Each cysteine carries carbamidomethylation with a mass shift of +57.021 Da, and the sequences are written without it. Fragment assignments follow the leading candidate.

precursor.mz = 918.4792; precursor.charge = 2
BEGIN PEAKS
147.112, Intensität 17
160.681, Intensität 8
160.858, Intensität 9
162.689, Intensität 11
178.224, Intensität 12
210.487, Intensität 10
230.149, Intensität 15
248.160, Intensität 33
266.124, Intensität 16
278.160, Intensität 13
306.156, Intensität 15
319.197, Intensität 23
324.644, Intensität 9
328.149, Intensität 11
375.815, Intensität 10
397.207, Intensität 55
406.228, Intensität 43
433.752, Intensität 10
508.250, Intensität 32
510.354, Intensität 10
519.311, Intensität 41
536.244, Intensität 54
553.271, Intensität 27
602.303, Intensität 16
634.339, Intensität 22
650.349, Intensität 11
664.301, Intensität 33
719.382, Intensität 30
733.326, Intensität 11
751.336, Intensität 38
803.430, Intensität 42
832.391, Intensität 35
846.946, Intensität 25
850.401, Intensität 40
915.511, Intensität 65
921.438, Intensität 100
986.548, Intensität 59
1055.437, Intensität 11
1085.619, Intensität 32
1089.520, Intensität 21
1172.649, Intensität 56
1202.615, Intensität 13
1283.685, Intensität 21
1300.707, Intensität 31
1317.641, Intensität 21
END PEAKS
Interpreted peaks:
147.112  y1
230.149  y2-H2O
248.160  y2
266.124  int HQ
306.156  int PAH
319.197  y3
328.149  b3
397.207  int PALD
406.228  y4
508.250  a5
519.311  y5
536.244  b5
634.339  y6
664.301  b6
719.382  y14++
733.326  b7-H2O
751.336  b7
803.430  y16++
832.391  b8-H2O
846.946  y17++
850.401  b8
915.511  y9
921.438  b9
986.548  y10
1085.619  y11
1089.520  b11
1172.649  y12
1202.615  b12
1283.685  y13-NH3
1300.707  y13
1317.641  b13
Candidate: [Acetyl]-TSPAHQSVAPALDLSATK
Est. probability: 99%
Monoisotopic mass: 1834.9425 Da | Bonds covered: 16 of 17 | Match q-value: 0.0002 | Source protein: Cobalt transporter subunit (CbtB) (MSMEG_6090, A0R573) | Residues: 2-19 | Precursor neutral mass: 1834.944 Da

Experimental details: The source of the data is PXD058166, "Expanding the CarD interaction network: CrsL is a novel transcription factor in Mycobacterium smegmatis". Material from Mycolicibacterium smegmatis was analysed. Sample details: material: cells; genotype: CarD-FLAG; treatment: anhydrotetracycline induction; dose: 1 ng/mL anhydrotetracycline; time: stationary phase (24 h); medium: Middlebrook 7H9 with 0.2% glycerol and 0.05% Tween 80; extract: anti-FLAG immunoprecipitation eluate. Protein digestion was performed with trypsin. MS/MS on Orbitrap Fusion Lumos, fragmentation by HCD.